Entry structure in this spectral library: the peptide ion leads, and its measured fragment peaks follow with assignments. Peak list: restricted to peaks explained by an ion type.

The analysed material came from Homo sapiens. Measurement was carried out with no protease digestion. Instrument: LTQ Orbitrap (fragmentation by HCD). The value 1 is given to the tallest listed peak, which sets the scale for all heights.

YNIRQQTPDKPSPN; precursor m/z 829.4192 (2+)
136.075 = 0.086 <imm. Y>
185.091 = 0.046 <int(PS)>
213.086 = 0.069 <y2-17>
230.112 = 1.000 <y2>
278.111 = 0.111 <b2>
317.143 = 0.088 <y3>
341.180 = 0.106 <int(PDK)>
397.169 = 0.080 <y4-17>
414.196 = 0.303 <y4>
525.265 = 0.179 <y5-17>
542.289 = 0.105 <y5>
547.298 = 0.068 <b4>
671.344 = 0.085 <b11^2>
671.845 = 0.088 <b11^2 isotope>
675.359 = 0.048 <b5>
705.859 = 0.067 <b12-18^2>
714.858 = 0.050 <b12^2>
715.365 = 0.052 <b12^2 isotope>
754.370 = 0.171 <y7>
803.412 = 0.126 <b6>
820.407 = 0.085 <p-18^2>
820.902 = 0.535 <p-17^2>
876.466 = 0.092 <a7>
886.454 = 0.040 <b7-18>
904.460 = 0.449 <b7>
1116.536 = 0.462 <b9>
1226.619 = 0.053 <b10-18>
1227.612 = 0.062 <b10-17>
1244.632 = 0.545 <b10>
1410.708 = 0.087 <b12-18>
1411.707 = 0.093 <b12-18 isotope>
How sure: very high, 99%

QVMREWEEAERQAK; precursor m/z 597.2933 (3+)
129.102 = 0.164 <y1-18>
130.086 = 0.039 <y1-17>
147.112 = 0.054 <y1>
159.091 = 0.051 <imm. W>
200.139 = 0.089 <a2>
210.122 = 0.016 <b2-18>
218.149 = 0.017 <y2>
228.133 = 0.027 <b2>
251.658 = 0.031 <y4^2>
351.696 = 0.066 <y6^2>
416.218 = 0.048 <y7^2>
471.218 = 0.024 <b7-18^2>
498.248 = 0.017 <b4-17>
502.307 = 0.031 <y4>
535.737 = 0.029 <b8-18^2>
591.287 = 0.550 <p-18^3>
591.618 = 1.000 <p-17^3>
614.325 = 0.020 <y5-17>
627.290 = 0.067 <b5-17>
631.351 = 0.049 <y5>
644.314 = 0.020 <b5>
684.373 = 0.016 <y6-18>
702.388 = 0.101 <y6>
714.315 = 0.026 <b11-17^2>
722.837 = 0.021 <b11^2>
772.860 = 0.030 <y12-18^2>
773.360 = 0.065 <y12-17^2>
778.351 = 0.052 <b12-17^2>
781.869 = 0.294 <y12^2>
786.859 = 0.019 <b12^2>
787.362 = 0.029 <b12^2 isotope>
822.381 = 0.080 <b13^2>
830.389 = 0.026 <b6>
942.404 = 0.056 <b7-17>
959.436 = 0.033 <b7>
960.465 = 0.051 <y8>
1071.452 = 0.028 <b8-17>
1088.478 = 0.022 <b8>
How sure: very high, 99%

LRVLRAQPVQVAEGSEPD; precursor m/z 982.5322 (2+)
134.044 = 0.048 <y1>
201.086 = 0.044 <int(AE)>
231.096 = 0.561 <y2>
253.165 = 0.086 <b2-17>
270.192 = 0.053 <b2>
325.185 = 0.058 <int(QPV)>
342.126 = 0.054 <y3-18>
424.253 = 0.043 <int(PVQV)>
572.850 = 0.094 <b10-17^2>
581.362 = 0.175 <b10^2>
622.381 = 0.064 <b11-17^2>
630.896 = 0.049 <b11^2>
631.397 = 0.069 <b11^2 isotope>
666.414 = 0.070 <b12^2>
730.934 = 0.549 <b13^2>
759.448 = 0.047 <b14^2>
793.959 = 0.040 <b15-18^2>
802.965 = 0.080 <b15^2>
820.510 = 0.307 <b7-17>
837.538 = 0.051 <b7>
858.475 = 0.040 <b16-18^2>
858.976 = 0.069 <b16-17^2>
859.471 = 0.090 <b16-17^2 isotope>
867.483 = 1.000 <b16^2>
916.011 = 0.212 <b17^2>
973.525 = 0.216 <p-18^2>
974.022 = 0.400 <p-17^2>
1016.630 = 0.088 <b9-17>
1144.688 = 0.125 <b10-17>
1243.756 = 0.102 <b11-17>
1314.797 = 0.090 <b12-17>
1443.835 = 0.059 <b13-17>
1716.928 = 0.101 <b16-17>
How sure: very high, 99%

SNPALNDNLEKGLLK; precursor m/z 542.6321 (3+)
129.102 = 1.000 <y1-18>
130.085 = 0.097 <y1-17>
147.112 = 0.100 <y1>
184.072 = 0.222 <b2-18>
185.055 = 0.138 <b2-17>
202.082 = 0.326 <b2>
260.195 = 0.113 <y2>
475.606 = 0.454 <y13^3>
558.397 = 0.101 <y5>
563.808 = 0.078 <y10-17^2>
572.319 = 0.125 <y10^2>
628.865 = 0.222 <y11^2>
664.379 = 0.199 <y12^2>
712.907 = 0.704 <y13^2>
1029.598 = 0.093 <y9>
1143.626 = 0.116 <y10>
1256.718 = 0.074 <y11>
How sure: very high, 99%

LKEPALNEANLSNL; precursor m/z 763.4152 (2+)
132.101 = 0.182 <y1>
228.133 = 0.611 <y2-18>
229.117 = 0.738 <y2-17>
242.185 = 0.577 <b2>
246.144 = 0.722 <y2>
282.180 = 0.170 <int(PAL)>
298.139 = 0.186 <int(EPA)>
299.170 = 0.169 <int(ALN)>
315.128 = 0.261 <int(NEA)>
315.165 = 0.176 <y3-18>
316.148 = 0.364 <y3-17>
333.175 = 0.326 <y3>
353.218 = 0.168 <b3-18>
371.227 = 0.653 <b3>
429.171 = 0.203 <int(NEAN)>
525.265 = 0.249 <int(PALNE)>
539.317 = 0.264 <b5>
540.785 = 0.210 <b10^2>
543.273 = 0.130 <y5-17>
596.302 = 0.275 <int(PALNEA)>
597.328 = 0.168 <b11^2>
640.843 = 0.132 <b12^2>
652.400 = 0.455 <b6>
697.858 = 0.112 <b13^2>
766.444 = 0.196 <b7>
895.485 = 0.196 <b8>
966.524 = 0.389 <b9>
1062.546 = 0.141 <b10-18>
1080.565 = 1.000 <b10>
1155.601 = 0.145 <y11>
1193.648 = 0.485 <b11>
1263.655 = 0.152 <b12-17>
1280.675 = 0.294 <b12>
1395.712 = 0.421 <y13-17>
How sure: very high, 98%

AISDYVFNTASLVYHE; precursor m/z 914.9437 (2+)
110.071 = 0.211 <imm. H>
120.080 = 0.108 <imm. F>
136.075 = 0.769 <imm. Y>
157.133 = 0.949 <a2>
173.091 = 0.110 <int(TA)>
185.128 = 0.573 <b2>
201.122 = 0.109 <int(IS)>
203.065 = 0.076 <int(SD)>
216.096 = 0.070 <int(NT)>
235.143 = 0.152 <int(YV-28)>
251.101 = 0.121 <int(DY-28)>
254.149 = 0.070 <b3-18>
263.137 = 0.124 <int(YV)>
272.159 = 0.128 <b3>
273.132 = 0.058 <int(YH-28)>
279.096 = 0.110 <int(DY)>
285.118 = 1.000 <y2>
298.138 = 0.075 <int(ISD-18)>
300.190 = 0.059 <int(SLV)>
301.128 = 0.315 <int(YH)>
316.149 = 0.132 <int(ISD)>
348.119 = 0.056 <int(SDY-18)>
366.128 = 0.582 <int(SDY)>
369.174 = 0.145 <b4-18>
378.164 = 0.124 <int(DYV)>
387.186 = 0.289 <b4>
400.195 = 0.103 <int(VYH)>
430.173 = 0.070 <y3-18>
448.181 = 0.789 <y3>
465.196 = 0.253 <int(SDYV)>
522.252 = 0.247 <a5>
532.240 = 0.091 <b5-18>
547.248 = 0.333 <y4>
550.248 = 0.183 <b5>
621.320 = 0.057 <a6>
649.314 = 0.087 <b6>
660.331 = 0.173 <y5>
747.362 = 0.262 <y6>
818.400 = 0.251 <y7>
879.424 = 0.087 <y15^2>
919.449 = 0.328 <y8>
1016.472 = 0.131 <y9-17>
1033.494 = 0.485 <y9>
1162.545 = 0.136 <y10-18>
1163.538 = 0.187 <y10-17>
1180.559 = 0.812 <y10>
1262.600 = 0.053 <y11-17>
1279.623 = 0.385 <y11>
1442.688 = 0.090 <y12>
1557.712 = 0.100 <y13>
1644.744 = 0.151 <y14>
How sure: very high, 99%